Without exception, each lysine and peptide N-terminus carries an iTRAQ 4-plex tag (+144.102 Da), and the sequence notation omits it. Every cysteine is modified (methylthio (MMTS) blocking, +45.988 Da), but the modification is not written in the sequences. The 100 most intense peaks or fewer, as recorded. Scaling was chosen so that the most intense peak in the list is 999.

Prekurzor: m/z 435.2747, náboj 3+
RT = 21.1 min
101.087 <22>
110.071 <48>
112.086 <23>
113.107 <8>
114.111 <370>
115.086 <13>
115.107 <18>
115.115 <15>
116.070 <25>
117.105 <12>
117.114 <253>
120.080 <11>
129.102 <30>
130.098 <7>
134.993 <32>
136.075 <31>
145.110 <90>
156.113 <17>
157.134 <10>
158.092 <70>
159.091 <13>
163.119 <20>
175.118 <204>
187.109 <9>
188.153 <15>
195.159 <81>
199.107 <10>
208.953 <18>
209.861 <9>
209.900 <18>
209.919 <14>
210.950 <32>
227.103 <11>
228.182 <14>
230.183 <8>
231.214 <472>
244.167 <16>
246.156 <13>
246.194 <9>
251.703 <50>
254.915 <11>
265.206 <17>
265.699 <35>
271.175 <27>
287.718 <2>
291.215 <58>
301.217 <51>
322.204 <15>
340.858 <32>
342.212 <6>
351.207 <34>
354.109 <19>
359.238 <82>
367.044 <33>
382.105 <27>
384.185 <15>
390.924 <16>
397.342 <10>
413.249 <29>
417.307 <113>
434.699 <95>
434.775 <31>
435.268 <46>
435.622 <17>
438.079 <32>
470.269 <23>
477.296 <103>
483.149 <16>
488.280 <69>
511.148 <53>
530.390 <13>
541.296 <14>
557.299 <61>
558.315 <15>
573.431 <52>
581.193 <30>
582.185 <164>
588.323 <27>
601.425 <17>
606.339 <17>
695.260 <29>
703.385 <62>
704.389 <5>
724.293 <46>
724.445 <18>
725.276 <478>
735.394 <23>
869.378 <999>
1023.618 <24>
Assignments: 114.11 reporter ion, 115.11 reporter ion, 115.12 reporter ion, 117.11 reporter ion, 117.11 reporter ion, 145.11 intact tag, 159.09 immonium W, 265.70 b2 2+, 291.22 y1, 301.22 b3 2+, 417.31 b1, 477.30 y2, 530.39 b2, 573.43 a3, 588.32 y3-H2O, 601.43 b3, 606.34 y3, 703.39 y4, 704.39 y4 isotope
First choice: KLAPEWK, 90%
Mods: only the fixed ones
Elemental formula: C54[13C]9H102N13[15N]3O13
Precursor mass error: -0.2 ppm
Backbone bonds with an ion: 6 of 6
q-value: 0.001
Measured neutral mass: 1302.802 Da
Stretches of unproven order: none

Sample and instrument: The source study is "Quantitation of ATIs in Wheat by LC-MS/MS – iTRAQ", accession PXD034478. Organisms in this study: Triticum aestivum and Triticum turgidum subsp. durum. Sample details: material: wholemeal flour (grain); extract: total extractable protein (50% 1-propanol, Tris-HCl, DTT), tryptic peptides; itraq mix: control cultivar (114, 116) and ATI-silenced line (115, 117). Protease for the digest: trypsin. Instrument = Q Exactive HF.